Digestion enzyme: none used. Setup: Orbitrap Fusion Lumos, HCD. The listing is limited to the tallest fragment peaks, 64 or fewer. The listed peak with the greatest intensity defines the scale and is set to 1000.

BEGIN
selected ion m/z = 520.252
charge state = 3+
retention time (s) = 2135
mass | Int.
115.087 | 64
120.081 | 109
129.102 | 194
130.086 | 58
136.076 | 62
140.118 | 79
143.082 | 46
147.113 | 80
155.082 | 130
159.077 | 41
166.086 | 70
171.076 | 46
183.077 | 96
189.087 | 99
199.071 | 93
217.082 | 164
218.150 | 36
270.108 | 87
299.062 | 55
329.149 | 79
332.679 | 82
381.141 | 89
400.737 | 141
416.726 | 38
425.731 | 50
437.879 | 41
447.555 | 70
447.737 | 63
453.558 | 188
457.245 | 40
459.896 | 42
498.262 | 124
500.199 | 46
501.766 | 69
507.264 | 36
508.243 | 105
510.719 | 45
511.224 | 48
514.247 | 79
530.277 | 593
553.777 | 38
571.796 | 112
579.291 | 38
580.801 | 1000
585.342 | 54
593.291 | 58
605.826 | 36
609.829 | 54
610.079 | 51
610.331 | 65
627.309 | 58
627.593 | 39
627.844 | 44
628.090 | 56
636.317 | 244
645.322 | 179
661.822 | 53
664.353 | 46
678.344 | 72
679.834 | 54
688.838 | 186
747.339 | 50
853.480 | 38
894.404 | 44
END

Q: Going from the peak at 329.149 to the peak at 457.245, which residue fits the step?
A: That is a gap of 128.096, so it matches lysine (K) (residue mass 128.095).

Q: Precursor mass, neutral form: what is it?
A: 1557.734 Da, the result of (m/z minus 1.00728) times 3.

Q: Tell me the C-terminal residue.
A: F, phenylalanine.

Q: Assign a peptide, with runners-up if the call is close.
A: (pyro)-QASETGSDSKKKYF
Certainty: 99%
Other possibilities: n/a

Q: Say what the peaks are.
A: 580.801 y10++, 530.277 y9++, 636.317 y11-H2O++, 688.838 y12++, 645.322 y11++, 217.082 SE internal, 400.737 y6++, 155.082 a2+, 571.796 y10-H2O++, 120.081 imm(F), 189.087 SE-CO internal, 183.077 b2+, 199.071 SE-H2O internal, 381.141 b4-H2O+, 270.108 b3+, 514.247 precursor-H2O+++, 329.149 y2+, 166.086 y1+, 501.766 y8++, 136.076 imm(Y), 585.342 y4+, 679.834 y12-H2O++, 500.199 b5+, 159.077 AS internal, 457.245 y3+

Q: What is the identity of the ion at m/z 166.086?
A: Assignment for m/z 166.086: y1+, i.e. the last residue (F), charge 1+.

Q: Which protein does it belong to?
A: Protocadherin-1 (PCDH1, Q08174), residues 444 to 457.